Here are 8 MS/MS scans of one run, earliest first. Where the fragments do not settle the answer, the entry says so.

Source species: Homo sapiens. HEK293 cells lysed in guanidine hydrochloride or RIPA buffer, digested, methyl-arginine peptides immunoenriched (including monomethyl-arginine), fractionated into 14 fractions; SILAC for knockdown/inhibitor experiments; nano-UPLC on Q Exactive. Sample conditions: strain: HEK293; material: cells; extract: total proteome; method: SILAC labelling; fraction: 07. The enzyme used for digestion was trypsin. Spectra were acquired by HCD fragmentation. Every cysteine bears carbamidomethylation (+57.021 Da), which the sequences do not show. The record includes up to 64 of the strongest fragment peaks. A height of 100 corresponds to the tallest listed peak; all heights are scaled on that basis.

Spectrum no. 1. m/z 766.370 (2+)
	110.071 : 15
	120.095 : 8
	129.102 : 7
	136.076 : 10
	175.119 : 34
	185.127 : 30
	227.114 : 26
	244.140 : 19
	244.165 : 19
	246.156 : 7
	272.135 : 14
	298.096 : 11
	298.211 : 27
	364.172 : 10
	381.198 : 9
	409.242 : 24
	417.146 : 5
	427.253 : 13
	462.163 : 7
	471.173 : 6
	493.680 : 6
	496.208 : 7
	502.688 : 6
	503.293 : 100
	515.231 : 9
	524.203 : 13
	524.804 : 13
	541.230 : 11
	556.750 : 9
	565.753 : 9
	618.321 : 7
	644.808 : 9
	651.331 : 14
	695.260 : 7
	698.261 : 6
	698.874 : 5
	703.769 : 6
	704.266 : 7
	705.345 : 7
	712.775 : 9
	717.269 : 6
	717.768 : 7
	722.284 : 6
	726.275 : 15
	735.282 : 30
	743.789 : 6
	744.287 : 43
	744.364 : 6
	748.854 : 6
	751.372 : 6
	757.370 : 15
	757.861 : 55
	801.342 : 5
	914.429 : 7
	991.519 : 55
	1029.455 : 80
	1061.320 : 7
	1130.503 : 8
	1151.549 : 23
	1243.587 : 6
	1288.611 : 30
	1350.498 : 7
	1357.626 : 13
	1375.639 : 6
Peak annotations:
- y1 +R, 175.119
- y4 +TIN, 503.293
- y5 +D, 618.321
- y8 +PYL, 991.519
- y9 +C, 1151.549
- y10 +H, 1288.611
- y10++, 644.808
- b2 +SR, 244.140
- b3 +H, 381.198
- b4 +C, 541.230
- b6 +PY, 801.342
- b7 +L, 914.429
- b8 +D, 1029.455
- b8++, 515.231
- b9 +T, 1130.503
- b9++, 565.753
- b10 +I, 1243.587
- b11 +N, 1357.626
- y2-NH3, 272.135
- b2-NH3, 227.114
- b3-NH3, 364.172
- b4-NH3, 524.203
- b9-H2O++, 556.750
- parent-H2O++, 757.370
- parent-NH3++, 757.861
- internal HC, 298.096
- imm(H), 110.071
- imm(Y), 136.076
Rank 1: SRHCPYLDTINR
Assignment confidence: probable
Theoretical neutral mass: 1530.7361 Da
Bond coverage: 9 of 11
Taxon: Homo sapiens

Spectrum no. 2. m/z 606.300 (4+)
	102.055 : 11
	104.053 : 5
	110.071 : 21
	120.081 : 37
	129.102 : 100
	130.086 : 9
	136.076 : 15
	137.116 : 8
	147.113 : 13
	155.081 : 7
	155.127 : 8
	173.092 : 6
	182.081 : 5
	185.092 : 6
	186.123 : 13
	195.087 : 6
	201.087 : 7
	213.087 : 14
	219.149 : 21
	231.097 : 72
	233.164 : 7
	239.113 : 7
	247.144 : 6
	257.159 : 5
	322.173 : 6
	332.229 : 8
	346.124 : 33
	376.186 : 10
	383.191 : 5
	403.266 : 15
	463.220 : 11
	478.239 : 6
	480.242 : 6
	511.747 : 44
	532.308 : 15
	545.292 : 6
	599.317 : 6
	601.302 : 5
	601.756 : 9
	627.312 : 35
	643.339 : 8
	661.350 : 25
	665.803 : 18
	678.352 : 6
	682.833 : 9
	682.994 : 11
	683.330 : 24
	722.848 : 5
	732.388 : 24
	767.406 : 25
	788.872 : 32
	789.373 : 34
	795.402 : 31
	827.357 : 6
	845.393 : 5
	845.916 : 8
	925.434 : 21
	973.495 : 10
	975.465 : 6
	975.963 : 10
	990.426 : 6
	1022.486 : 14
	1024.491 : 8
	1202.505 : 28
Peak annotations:
- y1 +K, 147.113
- y3 +GK, 332.229
- y4 +A, 403.266
- y5 +E, 532.308
- y6 +E, 661.350
- y7 +A, 732.388
- y18++, 975.465
- y19+++ +P, 682.994
- b2 +FV, 247.144
- b11++, 601.302
- b12++ +Y, 682.833
- b14++ +PD, 788.872
- y1-H2O, 129.102
- y1-NH3, 130.086
- y6-H2O, 643.339
- y6-H2O++, 322.173
- b13-NH3++, 722.848
- a2, 219.149
- internal AGK, 257.159
- imm(E), 102.055
- imm(F), 120.081
- imm(Y), 136.076
- y19+++ M+1, 683.330
- b14++ M+1, 789.373
- y18++ M+1, 975.963
Rank 1: FVKPGAENSRDYPDLAEEAGKK picked at isotope +1
Assignment confidence: possible
Could also be: FVKPGAEN[+0.9840]SRDYPDLAEEAGKK (possible)
The 1 Da shift has two readings: isotope or deamidation.
Taxon: Homo sapiens

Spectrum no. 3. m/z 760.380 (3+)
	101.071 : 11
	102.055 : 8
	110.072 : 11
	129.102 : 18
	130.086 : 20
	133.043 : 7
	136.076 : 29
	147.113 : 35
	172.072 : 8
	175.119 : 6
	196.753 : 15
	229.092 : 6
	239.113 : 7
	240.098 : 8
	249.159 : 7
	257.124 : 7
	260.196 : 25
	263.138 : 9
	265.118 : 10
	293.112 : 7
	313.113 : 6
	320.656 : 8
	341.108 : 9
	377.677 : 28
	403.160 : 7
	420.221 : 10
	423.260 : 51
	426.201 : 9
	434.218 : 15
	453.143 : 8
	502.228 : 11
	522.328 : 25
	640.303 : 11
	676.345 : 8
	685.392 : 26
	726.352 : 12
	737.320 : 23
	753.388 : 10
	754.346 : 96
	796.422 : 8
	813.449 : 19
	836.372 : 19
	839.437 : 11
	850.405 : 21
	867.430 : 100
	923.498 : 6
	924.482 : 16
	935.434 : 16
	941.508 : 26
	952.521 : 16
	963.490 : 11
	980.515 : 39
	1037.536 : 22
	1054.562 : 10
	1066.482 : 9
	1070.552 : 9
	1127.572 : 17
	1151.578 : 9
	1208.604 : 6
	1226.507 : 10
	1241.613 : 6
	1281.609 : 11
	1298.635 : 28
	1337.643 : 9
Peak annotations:
- y1 +K, 147.113
- y2 +L, 260.196
- y3 +Y, 423.260
- y4 +V, 522.328
- y5 +Y, 685.392
- y6 +Q, 813.449
- y7 +Q, 941.508
- y8 +E, 1070.552
- y9 +G, 1127.572
- y10 +N, 1241.613
- y11 +G, 1298.635
- b6, 754.346
- b6++, 377.677
- b7 +I, 867.430
- b7++, 434.218
- b8 +I, 980.515
- b9 +G, 1037.536
- b10 +N, 1151.578
- b11 +G, 1208.604
- b12 +E, 1337.643
- y1-H2O, 129.102
- y1-NH3, 130.086
- y6-NH3, 796.422
- y7-NH3, 924.482
- y11-NH3, 1281.609
- b6-NH3, 737.320
- b7-NH3, 850.405
- b8-NH3, 963.490
- a6, 726.352
- a7, 839.437
- a8, 952.521
- internal GN, 172.072
- internal GNG, 229.092
- internal QQ, 257.124
- internal YV, 263.138
- internal YVY, 426.201
- internal PQREE, 640.303
- internal PQREEI, 753.388
- imm(Q), 101.071
- imm(E), 102.055
- imm(Y), 136.076
Rank 1: NPQREEIIGNGEQQYVYLK picked at isotope +1
Assignment confidence: probable
Theoretical neutral mass: 2277.1390 Da
Bond coverage: 13 of 18
Taxon: Homo sapiens

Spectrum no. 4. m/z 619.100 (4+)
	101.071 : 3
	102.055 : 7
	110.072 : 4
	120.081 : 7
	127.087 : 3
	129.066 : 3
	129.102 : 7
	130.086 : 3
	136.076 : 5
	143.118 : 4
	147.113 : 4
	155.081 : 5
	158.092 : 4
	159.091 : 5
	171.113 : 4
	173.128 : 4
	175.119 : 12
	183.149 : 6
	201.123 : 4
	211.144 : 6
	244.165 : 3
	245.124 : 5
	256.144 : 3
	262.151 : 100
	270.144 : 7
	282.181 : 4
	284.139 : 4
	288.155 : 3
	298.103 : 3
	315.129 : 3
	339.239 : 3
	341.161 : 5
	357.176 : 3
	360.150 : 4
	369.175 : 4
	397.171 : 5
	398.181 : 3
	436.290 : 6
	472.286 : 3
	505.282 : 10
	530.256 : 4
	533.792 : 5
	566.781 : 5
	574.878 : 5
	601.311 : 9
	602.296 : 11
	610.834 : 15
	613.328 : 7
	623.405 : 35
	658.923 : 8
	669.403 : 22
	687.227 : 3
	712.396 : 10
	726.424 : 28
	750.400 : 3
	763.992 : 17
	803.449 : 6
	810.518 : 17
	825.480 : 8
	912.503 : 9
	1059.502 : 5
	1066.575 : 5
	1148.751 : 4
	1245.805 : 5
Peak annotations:
- y1 +R, 175.119
- y4 +PVT, 472.286
- y7 +PIK, 810.518
- y10 +PIK, 1148.751
- y10++, 574.878
- y11 +P, 1245.805
- y11++, 623.405
- y12++ +A, 658.923
- y14++ +PL, 763.992
- b3 +SSI, 288.155
- y1-NH3, 158.092
- b3-H2O, 270.144
- internal PLA, 282.181
- internal PIK, 339.239
- internal PPIK, 436.290
- imm(E), 102.055
Rank 1: SSIAGSEDAEPLAPPIKPIKPVTR
Assignment confidence: probable
Theoretical neutral mass: 2472.3588 Da
Bond coverage: 8 of 23
Taxon: Homo sapiens

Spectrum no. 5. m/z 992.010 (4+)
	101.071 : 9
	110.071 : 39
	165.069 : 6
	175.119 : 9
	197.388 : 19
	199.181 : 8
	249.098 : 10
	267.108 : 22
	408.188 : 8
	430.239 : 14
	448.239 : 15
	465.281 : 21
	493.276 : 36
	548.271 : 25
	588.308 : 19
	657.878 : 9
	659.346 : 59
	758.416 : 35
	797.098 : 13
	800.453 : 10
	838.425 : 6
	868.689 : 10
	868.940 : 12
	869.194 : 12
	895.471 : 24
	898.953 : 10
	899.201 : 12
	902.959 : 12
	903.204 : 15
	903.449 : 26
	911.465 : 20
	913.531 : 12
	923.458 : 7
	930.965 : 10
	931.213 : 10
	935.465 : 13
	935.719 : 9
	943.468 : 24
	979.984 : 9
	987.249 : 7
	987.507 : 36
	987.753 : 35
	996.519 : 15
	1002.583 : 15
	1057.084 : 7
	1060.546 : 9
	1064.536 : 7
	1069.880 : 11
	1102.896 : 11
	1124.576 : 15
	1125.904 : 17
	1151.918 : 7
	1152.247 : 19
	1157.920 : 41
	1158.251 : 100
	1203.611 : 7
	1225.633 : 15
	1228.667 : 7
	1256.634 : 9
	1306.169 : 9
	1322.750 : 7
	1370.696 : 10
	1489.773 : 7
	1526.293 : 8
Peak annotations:
- y1 +R, 175.119
- y4 +PAS, 430.239
- y6 +SA, 588.308
- y7 +A, 659.346
- y8 +V, 758.416
- y9 +H, 895.471
- y9++, 448.239
- y10 +T, 996.519
- y11 +Q, 1124.576
- y12 +T, 1225.633
- y32+++, 1157.920
- y33+++ +H, 1203.611
- b4, 493.276
- b16++, 923.458
- b22++, 1256.634
- b23++ +V, 1306.169
- y17-H2O++, 902.959
- y17-NH3++, 903.449
- a2, 199.181
- a4, 465.281
- parent-H2O++++, 987.249
- parent-NH3++++, 987.507
- internal EH-H2O, 249.098
- internal EH, 267.108
- imm(Q), 101.071
- imm(H), 110.071
- parent-NH3++++ M+1, 987.753
- y32+++ M+1, 1158.251
Rank 1: LIEHPSSSHQMLSEIRPQAIEQVQTQTHVASAPASR picked at isotope +1
Assignment confidence: probable
Could also be: LIEHPSSSHQMLSEIRPQAIEQVQ[+0.9840]TQTHVASAPASR (unlikely)
Theoretical neutral mass: 3963.0021 Da
Bond coverage: 14 of 35
Taxon: Homo sapiens

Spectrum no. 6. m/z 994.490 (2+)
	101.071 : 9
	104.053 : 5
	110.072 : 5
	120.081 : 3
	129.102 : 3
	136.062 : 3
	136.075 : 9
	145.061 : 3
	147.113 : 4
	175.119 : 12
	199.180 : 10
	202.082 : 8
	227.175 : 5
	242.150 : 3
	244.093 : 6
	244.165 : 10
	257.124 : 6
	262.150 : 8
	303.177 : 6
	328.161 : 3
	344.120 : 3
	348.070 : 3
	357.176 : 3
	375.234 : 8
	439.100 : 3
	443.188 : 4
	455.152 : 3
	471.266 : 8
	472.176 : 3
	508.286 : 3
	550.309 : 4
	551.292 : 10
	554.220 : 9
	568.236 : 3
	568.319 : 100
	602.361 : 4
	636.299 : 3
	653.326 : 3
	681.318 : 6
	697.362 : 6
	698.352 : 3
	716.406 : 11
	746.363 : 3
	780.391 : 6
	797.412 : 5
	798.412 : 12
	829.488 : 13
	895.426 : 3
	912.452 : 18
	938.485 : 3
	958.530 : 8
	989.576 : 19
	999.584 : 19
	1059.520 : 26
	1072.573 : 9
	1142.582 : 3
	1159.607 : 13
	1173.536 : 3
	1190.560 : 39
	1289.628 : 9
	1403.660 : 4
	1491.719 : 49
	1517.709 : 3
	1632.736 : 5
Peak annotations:
- y1 +R, 175.119
- y3 +GA, 303.177
- y5 +PA, 471.266
- y6 +P, 568.319
- y7 +E, 697.362
- y8 +T, 798.412
- y9 +N, 912.452
- y10 +F, 1059.520
- y11 +M, 1190.560
- y12 +V, 1289.628
- y13 +N, 1403.660
- y14 +N, 1517.709
- y15 +D, 1632.736
- b2 +LL, 227.175
- b6, 698.352
- b7 +V, 797.412
- y6-NH3, 551.292
- y9-NH3, 895.426
- y11-NH3, 1173.536
- b6-NH3, 681.318
- b7-NH3, 780.391
- a2, 199.180
- internal LQ, 242.150
- internal QD, 244.093
- internal NNV, 328.161
- internal DNN, 344.120
- internal LQD, 357.176
- internal DNNV, 443.188
- internal QDNN, 472.176
- imm(Q), 101.071
- imm(M), 104.053
- imm(F), 120.081
Rank 1: LLQDNNVMFNTEPPAGAR picked at isotope +1
Assignment confidence: probable
Theoretical neutral mass: 1985.9629 Da
Bond coverage: 14 of 17
Taxon: Homo sapiens

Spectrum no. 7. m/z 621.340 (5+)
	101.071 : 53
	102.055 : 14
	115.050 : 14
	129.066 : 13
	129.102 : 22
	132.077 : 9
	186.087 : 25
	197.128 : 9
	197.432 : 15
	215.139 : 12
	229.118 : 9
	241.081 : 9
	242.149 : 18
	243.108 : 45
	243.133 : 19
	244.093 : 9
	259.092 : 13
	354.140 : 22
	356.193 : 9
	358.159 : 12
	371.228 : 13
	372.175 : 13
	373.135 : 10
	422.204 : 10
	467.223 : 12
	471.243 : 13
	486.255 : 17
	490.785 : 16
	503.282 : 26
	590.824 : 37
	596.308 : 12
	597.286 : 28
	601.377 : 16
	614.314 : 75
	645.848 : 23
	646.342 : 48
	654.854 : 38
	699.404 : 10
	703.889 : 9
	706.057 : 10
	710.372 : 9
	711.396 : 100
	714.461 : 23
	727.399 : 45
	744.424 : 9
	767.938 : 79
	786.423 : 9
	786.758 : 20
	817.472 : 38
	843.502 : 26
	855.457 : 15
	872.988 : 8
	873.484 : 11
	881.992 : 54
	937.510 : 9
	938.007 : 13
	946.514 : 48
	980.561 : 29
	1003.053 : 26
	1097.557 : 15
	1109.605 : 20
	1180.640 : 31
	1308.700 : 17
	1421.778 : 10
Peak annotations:
- y5, 601.377
- y6 +L, 714.461
- y7 +E, 843.502
- y8 +H, 980.561
- y8++, 490.785
- y9 +E, 1109.605
- y10 +A, 1180.640
- y10++, 590.824
- y11 +Q, 1308.700
- y11++, 654.854
- y12 +L, 1421.778
- y12++, 711.396
- y13++ +I, 767.938
- y14++ +V, 817.472
- y15++ +E, 881.992
- y16++ +E, 946.514
- y17++ +L, 1003.053
- b3 +KLE, 371.228
- b4 +D, 486.255
- b5 +Q, 614.314
- b6 +L, 727.399
- b7 +Q, 855.457
- b10 +GGQ, 1097.557
- y1-H2O, 129.102
- y11-H2O++, 645.848
- y11-NH3++, 646.342
- y15-H2O++, 872.988
- y15-NH3++, 873.484
- y16-H2O++, 937.510
- y16-NH3++, 938.007
- b5-H2O, 596.308
- b5-NH3, 597.286
- b6-NH3, 710.372
- a6, 699.404
- internal GG, 115.050
- internal QG, 186.087
- internal LE-CO, 215.139
- internal EV, 229.118
- internal EE-H2O, 241.081
- internal QL, 242.149
- internal QGG, 243.108
- internal LE, 243.133
- internal DQ, 244.093
- internal EE, 259.092
- internal LQGG, 356.193
- internal LED, 358.159
- internal LEE, 372.175
- internal EDQ, 373.135
- internal LEEV, 471.243
- imm(Q), 101.071
- imm(E), 102.055
Rank 1: KLEDQLQGGQLEEVILQAEHELNLARK picked at isotope +1
Assignment confidence: probable
Theoretical neutral mass: 3100.6517 Da
Bond coverage: 18 of 26
Taxon: Homo sapiens

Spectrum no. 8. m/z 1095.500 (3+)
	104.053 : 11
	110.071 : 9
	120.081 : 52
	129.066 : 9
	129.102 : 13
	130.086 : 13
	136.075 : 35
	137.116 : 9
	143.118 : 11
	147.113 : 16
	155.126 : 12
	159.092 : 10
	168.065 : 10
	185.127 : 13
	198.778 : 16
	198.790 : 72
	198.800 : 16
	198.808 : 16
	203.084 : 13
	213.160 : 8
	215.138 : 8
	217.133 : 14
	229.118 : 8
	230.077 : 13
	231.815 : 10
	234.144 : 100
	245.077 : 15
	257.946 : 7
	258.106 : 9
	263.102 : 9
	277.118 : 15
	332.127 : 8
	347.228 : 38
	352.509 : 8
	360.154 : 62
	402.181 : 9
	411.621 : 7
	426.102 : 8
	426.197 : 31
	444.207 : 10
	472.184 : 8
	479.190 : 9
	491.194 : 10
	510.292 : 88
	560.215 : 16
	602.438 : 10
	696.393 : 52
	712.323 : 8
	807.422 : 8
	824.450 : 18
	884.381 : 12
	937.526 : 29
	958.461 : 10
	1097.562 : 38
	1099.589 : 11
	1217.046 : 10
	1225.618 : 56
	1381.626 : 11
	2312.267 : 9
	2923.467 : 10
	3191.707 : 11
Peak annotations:
- y1 +K, 147.113
- y2 +S, 234.144
- y3 +I, 347.228
- y4 +Y, 510.292
- y6 +SV, 696.393
- y7 +Q, 824.450
- y8 +I, 937.526
- y9 +C, 1097.562
- y10 +Q, 1225.618
- y16++, 958.461
- b2 +AM, 203.084
- b4 +FE, 479.190
- y1-H2O, 129.102
- y1-NH3, 130.086
- y7-NH3, 807.422
- internal LT, 215.138
- internal ED, 245.077
- internal FD, 263.102
- internal FE, 277.118
- internal PFD, 360.154
- internal IQC, 402.181
- internal PFDM, 491.194
- imm(M), 104.053
- imm(F), 120.081
- imm(Y), 136.075
Rank 1: AMFESQSEDELTPFDMSIQCIQSVYISK picked at isotope +1
Assignment confidence: probable
Theoretical neutral mass: 3282.4771 Da
Bond coverage: 12 of 27
Taxon: Homo sapiens